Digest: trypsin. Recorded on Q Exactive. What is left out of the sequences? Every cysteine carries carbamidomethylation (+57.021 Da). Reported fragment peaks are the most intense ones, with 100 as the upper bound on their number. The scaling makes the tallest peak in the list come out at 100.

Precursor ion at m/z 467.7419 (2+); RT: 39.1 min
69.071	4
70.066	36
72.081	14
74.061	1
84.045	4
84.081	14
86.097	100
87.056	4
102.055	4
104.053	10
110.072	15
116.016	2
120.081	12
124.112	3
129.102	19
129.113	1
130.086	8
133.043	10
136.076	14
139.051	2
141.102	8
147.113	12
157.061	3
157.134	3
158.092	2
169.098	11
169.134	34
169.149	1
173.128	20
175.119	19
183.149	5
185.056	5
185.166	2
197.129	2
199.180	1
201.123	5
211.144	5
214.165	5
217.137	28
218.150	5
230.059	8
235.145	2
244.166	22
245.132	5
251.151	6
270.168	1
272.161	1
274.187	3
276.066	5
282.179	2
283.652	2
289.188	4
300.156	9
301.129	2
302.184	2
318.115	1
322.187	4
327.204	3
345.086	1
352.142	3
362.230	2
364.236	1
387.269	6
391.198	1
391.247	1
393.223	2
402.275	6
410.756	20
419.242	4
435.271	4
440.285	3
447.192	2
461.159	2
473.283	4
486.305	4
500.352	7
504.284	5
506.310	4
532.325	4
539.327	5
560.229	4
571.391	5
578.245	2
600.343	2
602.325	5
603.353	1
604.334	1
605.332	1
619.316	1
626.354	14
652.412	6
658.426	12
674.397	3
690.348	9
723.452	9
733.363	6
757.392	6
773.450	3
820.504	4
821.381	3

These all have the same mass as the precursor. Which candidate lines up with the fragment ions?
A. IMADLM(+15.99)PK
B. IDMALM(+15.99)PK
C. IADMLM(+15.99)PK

Answer A: IMADLM(+15.99)PK.

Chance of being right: 0.99
Peak identities: 70.066: imm. P, 84.081: imm. K-NH3, 86.097: imm. L/I, 104.053: imm. M, 129.102: y_1-H2O, 130.086: y_1-NH3, 147.113: y_1, 217.137: a_2, 244.166: y_2, 245.132: b_2, 300.156: ADL internal, 327.204: y_3-CH4SO, 391.198: y_3, 440.285: y_4-CH4SO, 447.192: ADLM(+15.99) internal, 504.284: y_4, 619.316: y_5, 626.354: y_6-CH4SO, 690.348: y_6, 757.392: y_7-CH4SO, 821.381: y_7
Likely interfering peptide: LPALHIAAK (2+), giving 211.144: b_2, 218.150: y_2, 282.179: b_3, 289.188: y_3, 532.325: b_5, 539.327: y_5, 652.412: y_6, 723.452: y_7, 820.504: y_8